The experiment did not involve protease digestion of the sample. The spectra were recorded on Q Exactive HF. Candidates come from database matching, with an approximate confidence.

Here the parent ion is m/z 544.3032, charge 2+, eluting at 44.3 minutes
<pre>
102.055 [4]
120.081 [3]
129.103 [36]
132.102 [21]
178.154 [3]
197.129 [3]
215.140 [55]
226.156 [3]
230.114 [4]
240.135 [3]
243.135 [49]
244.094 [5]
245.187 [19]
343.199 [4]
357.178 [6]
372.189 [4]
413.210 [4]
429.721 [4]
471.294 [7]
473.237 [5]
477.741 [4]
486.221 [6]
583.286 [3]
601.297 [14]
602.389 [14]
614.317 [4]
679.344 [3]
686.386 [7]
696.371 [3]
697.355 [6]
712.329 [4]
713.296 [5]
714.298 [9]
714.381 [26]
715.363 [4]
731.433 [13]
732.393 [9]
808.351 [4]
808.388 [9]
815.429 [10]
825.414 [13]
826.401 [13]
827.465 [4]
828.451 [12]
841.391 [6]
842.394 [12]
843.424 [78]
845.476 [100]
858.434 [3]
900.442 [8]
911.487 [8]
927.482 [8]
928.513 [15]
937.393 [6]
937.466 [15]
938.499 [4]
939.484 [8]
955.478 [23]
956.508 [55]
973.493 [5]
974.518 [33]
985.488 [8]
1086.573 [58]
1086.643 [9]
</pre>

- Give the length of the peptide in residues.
  The peptide is 9 residues long.

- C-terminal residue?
  Leucine or isoleucine, symbol L/I.

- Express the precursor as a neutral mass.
  The value is 1086.592 Da, the product of (m/z − 1.00728) and 2.

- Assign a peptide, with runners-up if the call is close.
  LENEKTQLI
Conf.: almost certain
Other contenders: -

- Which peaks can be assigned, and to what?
  102.055 immonium E, 132.102 y1+, 215.140 a2+, 230.114 int. TQ, 243.135 b2+, 244.094 int. EN, 245.187 y2+, 343.199 int. TQL, 357.178 b3+, 372.189 int. NEK, 413.210 b7-H2O++, 471.294 int. KTQL, 473.237 int. NEKT, 486.221 b4+, 602.389 y5+, 614.317 b5+, 697.355 b6-H2O+, 715.363 b6+, 731.433 y6+, 815.429 a7+, 825.414 b7-H2O+, 826.401 b7-NH3+, 827.465 y7-H2O+, 828.451 y7-NH3+, 843.424 b7+, 845.476 y7+, 928.513 a8+, 938.499 b8-H2O+, 939.484 b8-NH3+, 956.508 b8+, 974.518 y8+